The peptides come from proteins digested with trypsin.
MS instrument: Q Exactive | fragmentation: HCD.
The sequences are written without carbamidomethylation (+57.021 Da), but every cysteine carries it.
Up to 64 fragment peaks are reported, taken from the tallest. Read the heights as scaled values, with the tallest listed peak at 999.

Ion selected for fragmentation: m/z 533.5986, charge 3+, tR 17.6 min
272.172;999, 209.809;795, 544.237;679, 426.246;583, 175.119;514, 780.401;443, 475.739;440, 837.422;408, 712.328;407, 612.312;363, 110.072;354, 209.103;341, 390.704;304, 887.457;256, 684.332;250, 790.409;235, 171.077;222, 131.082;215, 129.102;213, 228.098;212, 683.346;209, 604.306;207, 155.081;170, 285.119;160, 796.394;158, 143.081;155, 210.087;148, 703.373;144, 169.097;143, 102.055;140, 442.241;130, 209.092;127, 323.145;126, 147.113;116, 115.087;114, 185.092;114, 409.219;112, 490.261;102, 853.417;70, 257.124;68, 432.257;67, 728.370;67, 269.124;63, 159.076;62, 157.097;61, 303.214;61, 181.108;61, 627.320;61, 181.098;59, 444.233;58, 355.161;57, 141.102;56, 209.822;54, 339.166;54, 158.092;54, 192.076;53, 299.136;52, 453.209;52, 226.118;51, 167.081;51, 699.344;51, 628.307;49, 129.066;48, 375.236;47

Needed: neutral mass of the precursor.
By the relation M = (m/z − 1.00728) × 3, M is 1597.774 Da.

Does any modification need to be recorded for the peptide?
No, none.

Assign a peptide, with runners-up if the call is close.
REEEPAPSVGDEKR
Match confidence: high

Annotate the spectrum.
y1+ (175.119) | y2+ (303.214) | y3+ (432.257) | y5+ (604.306) | y6+ (703.373) | y7+ (790.409) | y8+ (887.457) | y8++ (444.233) | b4+ (544.237) | b6+ (712.328) | y1-NH3+ (158.092) | b2-NH3+ (269.124) | a6+ (684.332) | imm(E) (102.055)